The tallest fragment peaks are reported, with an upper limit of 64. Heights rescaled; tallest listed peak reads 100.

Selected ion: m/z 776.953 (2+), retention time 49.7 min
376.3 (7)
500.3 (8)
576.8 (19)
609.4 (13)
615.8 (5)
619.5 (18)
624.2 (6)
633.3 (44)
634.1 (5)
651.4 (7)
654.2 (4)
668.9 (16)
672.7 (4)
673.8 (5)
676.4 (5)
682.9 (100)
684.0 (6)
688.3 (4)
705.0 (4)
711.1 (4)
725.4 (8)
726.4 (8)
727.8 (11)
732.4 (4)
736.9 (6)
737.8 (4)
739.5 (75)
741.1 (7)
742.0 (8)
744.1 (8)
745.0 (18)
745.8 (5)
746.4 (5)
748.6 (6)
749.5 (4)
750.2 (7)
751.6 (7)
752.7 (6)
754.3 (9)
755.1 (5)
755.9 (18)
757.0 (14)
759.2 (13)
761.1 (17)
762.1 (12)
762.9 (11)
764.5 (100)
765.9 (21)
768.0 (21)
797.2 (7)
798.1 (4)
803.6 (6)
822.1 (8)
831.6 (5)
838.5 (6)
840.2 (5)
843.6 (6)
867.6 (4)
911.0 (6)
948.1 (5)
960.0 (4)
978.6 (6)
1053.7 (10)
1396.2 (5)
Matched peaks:
  682.9 b11 2+
  739.5 b12 2+
  633.3 b10 2+
  768.0 parent-H2O 2+
  576.8 b9 2+
  1053.7 y11
  500.3 b2
  751.6 b5
  978.6 b7
  676.4 b4-H2O
Ranked matches: {"[TMT6plex]-RNPPGGK[Acetyl]SSLVLG": "secure, 98%"}
Calculated monoisotopic mass: 1551.8936 Da; Share of listed intensity explained: 36%; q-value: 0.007; Residues whose order the peaks leave open: R1-N2, P3-G5, G6-K7

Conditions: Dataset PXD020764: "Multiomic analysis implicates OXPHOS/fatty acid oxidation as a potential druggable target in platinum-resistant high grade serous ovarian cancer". The sample material stems from Homo sapiens. Sample conditions: material: cells; health: high grade serous ovarian cancer; extract: acetyl-lysine peptide enrichment (acetylome); multiplexed conditions: cell line pairs (platinum-sensitive and resistant), carboplatin 8 h, 24 h or vehicle, plus bridge channel. Protease for the digest: trypsin. The measurements used Orbitrap Fusion as the mass spectrometer and CID for fragmentation. MS2 resolution: low (0.5 m/z tolerance).